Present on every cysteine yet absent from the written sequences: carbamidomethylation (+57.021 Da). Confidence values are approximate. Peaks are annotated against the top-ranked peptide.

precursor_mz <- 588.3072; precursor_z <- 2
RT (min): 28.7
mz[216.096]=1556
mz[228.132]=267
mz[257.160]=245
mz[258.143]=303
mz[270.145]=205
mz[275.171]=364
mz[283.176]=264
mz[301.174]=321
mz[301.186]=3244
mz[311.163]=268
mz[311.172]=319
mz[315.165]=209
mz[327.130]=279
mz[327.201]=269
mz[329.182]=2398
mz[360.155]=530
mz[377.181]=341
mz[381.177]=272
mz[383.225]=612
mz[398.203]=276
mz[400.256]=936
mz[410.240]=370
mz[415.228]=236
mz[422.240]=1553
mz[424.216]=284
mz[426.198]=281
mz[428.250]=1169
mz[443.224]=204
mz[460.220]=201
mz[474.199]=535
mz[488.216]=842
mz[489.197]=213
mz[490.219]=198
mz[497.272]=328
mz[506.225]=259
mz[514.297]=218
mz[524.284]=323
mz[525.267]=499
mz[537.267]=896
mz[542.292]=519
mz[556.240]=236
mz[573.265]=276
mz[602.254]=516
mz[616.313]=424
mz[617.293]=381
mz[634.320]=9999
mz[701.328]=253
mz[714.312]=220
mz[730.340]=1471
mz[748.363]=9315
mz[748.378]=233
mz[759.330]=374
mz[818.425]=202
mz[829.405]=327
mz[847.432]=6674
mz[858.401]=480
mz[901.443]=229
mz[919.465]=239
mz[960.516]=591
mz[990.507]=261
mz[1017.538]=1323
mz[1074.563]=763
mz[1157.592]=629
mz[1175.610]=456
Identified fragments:
- 275.171: y2
- 422.240: y3
- 537.267: y4
- 634.320: y5
- 748.363: y6
- 847.432: y7
- 424.216: y7^2+
- 960.516: y8
- 1017.538: y9
- 1074.563: y10
- 216.096: b3
- 329.182: b4
- 428.250: b5
- 542.292: b6
- 901.443: b9
- 257.160: y2-H2O
- 258.143: y2-NH3
- 616.313: y5-H2O
- 617.293: y5-NH3
- 311.172: b4-H2O
- 410.240: b5-H2O
- 524.284: b6-H2O
- 525.267: b6-NH3
- 301.186: a4
- 400.256: a5
- 514.297: a6
- 1175.610: p
- 327.130: int(NPD)
- 327.201: int(LVN)
- 360.155: int(PDF)
- 426.198: int(VNPD)
- 474.199: int(NPDF)
- 488.216: int(PDFQ)
Peptide: TGGLVNPDFQK
Estimated confidence: 99%
Mods: none | Molecular formula: C52H82N14O17 | Theoretical neutral mass: 1174.5982 Da | Mass error: +1.4 ppm | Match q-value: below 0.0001

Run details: Organism(s): Caulobacter vibrioides NA1000. Digest: trypsin. Mass spectrometer used: timsTOF Pro.